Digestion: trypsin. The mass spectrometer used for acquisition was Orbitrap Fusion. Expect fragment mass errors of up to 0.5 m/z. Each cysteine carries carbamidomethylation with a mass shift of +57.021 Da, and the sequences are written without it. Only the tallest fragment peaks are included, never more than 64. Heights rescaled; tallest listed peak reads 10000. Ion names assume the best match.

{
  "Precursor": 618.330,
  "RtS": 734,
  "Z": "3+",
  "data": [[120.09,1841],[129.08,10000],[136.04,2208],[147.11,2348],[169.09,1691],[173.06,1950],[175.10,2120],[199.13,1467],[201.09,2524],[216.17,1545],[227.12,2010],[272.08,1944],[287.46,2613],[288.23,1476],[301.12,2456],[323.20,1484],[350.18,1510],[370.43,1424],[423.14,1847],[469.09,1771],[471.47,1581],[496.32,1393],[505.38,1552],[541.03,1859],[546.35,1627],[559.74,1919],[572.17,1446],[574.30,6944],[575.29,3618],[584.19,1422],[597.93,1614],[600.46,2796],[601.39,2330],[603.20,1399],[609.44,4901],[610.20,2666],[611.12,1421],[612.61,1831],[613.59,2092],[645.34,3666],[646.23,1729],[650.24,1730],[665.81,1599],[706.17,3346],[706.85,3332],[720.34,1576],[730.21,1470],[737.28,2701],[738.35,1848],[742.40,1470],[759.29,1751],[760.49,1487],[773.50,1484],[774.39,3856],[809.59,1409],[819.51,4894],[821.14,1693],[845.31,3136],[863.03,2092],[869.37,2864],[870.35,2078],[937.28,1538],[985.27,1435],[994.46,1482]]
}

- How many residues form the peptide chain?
  18 residues.

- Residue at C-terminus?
  It is arginine (R).

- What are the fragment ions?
  y1: 175.10
y5: 574.30
y6: 645.34
y6++: 323.20
y7: 774.39
y8: 845.31
y14++: 706.17
y16++: 819.51
y17++: 863.03
b2: 216.17
b7-NH3: 720.34
p-H2O+++: 612.61
y6 iso1: 646.23

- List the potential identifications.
  KSPEPVVAEAAEAPSSKR (confidence 0.99)

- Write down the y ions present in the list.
  y1, y5, y6, y7, y8, y14, y16 and y17.

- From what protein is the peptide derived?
  Cleavage and polyadenylation specificity factor subunit 6 (Cpsf6, Q9VSH4, Drosophila melanogaster), residues 595 to 612.

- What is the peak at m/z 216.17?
  m/z 216.17 represents b2, namely the first 2 residues (KS), charge 1+.